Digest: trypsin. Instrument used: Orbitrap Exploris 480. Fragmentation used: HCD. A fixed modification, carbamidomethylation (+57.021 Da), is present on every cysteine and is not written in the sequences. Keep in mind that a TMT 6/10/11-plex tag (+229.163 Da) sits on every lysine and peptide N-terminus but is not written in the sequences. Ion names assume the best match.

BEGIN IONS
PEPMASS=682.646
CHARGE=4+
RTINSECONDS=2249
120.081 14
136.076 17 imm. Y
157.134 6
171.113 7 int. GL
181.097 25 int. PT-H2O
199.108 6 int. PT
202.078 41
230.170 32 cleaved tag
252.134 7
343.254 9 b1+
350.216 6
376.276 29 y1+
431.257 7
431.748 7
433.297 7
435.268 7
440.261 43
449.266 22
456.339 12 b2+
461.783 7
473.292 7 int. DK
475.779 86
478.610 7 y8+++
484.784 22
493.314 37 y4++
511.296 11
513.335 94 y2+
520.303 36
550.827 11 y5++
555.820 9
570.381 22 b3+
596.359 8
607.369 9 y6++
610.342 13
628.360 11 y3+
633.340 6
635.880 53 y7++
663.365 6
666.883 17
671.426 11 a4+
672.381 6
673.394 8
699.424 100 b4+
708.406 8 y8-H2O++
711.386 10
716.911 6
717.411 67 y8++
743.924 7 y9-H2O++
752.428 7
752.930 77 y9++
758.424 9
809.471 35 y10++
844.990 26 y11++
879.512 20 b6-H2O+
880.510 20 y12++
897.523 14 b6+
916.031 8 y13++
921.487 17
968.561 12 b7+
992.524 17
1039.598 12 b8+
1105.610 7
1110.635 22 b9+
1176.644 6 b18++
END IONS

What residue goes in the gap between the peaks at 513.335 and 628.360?
Difference 115.025, in line with asparagine (N) with deamidation (residue mass 115.027).

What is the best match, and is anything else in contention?
IINEPTAAALAYGLDKN(deam)HK
Probability correct: 99%

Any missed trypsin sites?
The enzyme failed to cut after K16, giving a count of 1.

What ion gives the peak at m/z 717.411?
The signal at m/z 717.411 is annotated y8++: the last 8 residues (YGLDKNHK), charge 2+.

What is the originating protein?
Chaperone protein DnaK (dnaK, A0A0N0ZVN3, Chryseobacterium indologenes), residues 166 to 184; the same sequence is also encoded elsewhere (other genes: 1).

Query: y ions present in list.
y1, y2, y3, y4, y5, y6, y7, y8, y9, y10, y11, y12 and y13.